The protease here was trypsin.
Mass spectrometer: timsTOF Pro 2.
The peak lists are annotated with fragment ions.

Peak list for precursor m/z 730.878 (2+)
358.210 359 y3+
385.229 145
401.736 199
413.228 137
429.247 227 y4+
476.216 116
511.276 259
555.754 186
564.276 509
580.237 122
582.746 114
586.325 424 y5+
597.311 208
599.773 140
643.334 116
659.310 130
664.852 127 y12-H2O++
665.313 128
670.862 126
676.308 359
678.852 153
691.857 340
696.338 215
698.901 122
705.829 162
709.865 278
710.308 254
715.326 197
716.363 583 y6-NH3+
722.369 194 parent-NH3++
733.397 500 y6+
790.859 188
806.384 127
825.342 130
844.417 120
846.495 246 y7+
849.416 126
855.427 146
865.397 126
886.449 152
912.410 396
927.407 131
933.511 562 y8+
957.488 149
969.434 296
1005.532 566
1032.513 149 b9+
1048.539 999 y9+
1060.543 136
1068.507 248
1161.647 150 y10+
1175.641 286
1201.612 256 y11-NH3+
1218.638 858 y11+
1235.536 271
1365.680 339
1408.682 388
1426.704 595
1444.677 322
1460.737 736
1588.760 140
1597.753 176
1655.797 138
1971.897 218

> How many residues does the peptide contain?
Number of residues: 13.

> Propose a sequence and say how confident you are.
1. NQGLDSLFR(+0.98)ANPK, highly likely, 90%

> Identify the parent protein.
Sciellin (SCEL, O95171), residues 267 to 279.